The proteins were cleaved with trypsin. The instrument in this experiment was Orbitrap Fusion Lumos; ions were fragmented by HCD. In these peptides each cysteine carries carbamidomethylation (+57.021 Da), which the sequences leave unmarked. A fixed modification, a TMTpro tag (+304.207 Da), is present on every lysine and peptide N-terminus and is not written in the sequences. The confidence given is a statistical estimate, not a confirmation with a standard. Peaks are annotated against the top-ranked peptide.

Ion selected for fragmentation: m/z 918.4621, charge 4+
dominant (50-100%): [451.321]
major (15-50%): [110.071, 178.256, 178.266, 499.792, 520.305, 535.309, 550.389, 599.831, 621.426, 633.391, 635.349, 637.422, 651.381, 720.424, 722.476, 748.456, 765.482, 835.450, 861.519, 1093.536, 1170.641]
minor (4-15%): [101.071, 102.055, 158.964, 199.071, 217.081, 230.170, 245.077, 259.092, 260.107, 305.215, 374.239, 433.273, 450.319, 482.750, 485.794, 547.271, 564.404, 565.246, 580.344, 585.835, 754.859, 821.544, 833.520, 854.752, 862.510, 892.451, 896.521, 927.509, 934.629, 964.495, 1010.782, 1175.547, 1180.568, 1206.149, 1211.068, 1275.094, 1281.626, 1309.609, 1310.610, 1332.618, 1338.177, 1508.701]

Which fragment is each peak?
451.321 → y1
637.422 → y3
550.389 → y2
765.482 → y4
835.450 → b5
110.071 → imm H
633.391 → b3
1093.536 → b7
520.305 → b2
748.456 → y4-NH3
720.424 → b4
964.495 → b6
1310.610 → b9 iso1
896.521 → y5
1309.609 → b9
101.071 → imm Q
217.081 → int. ES
1180.568 → b8
305.215 → tag ion
1508.701 → b11
245.077 → int. DE
259.092 → int. EE
374.239 → y4-H2O(2+)
260.107 → int. MQ
199.071 → int. ES-H2O
102.055 → imm E

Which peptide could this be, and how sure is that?
* TNISDEESEQATEM[+15.9949]LVHNAQNLMQSVK - 95%

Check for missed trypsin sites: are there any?
No, none.

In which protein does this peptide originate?
Vinculin (Vcl, Q64727), residues 1009 to 1035.

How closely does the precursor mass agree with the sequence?
The deviation from the calculated m/z of 918.4601 is +2.2 ppm.

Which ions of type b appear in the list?
b2, b3, b4, b5, b6, b7, b8, b9 and b11.